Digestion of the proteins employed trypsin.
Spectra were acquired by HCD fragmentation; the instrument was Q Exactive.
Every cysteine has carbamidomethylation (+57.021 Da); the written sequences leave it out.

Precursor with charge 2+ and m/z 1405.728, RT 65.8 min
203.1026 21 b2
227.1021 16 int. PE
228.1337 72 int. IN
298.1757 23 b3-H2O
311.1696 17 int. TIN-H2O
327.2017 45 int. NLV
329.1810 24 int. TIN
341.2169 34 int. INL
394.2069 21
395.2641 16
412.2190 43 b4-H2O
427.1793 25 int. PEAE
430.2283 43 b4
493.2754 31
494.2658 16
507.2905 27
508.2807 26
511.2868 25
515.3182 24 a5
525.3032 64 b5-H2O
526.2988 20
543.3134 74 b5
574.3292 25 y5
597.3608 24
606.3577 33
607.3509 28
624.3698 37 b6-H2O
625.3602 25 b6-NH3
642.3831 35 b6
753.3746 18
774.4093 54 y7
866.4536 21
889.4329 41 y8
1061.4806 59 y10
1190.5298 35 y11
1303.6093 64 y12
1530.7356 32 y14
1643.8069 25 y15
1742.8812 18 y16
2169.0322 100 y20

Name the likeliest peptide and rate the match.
{"TTINLVPEAEVLNILEGDDAETNALR": 0.99}

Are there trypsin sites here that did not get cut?
No missed sites.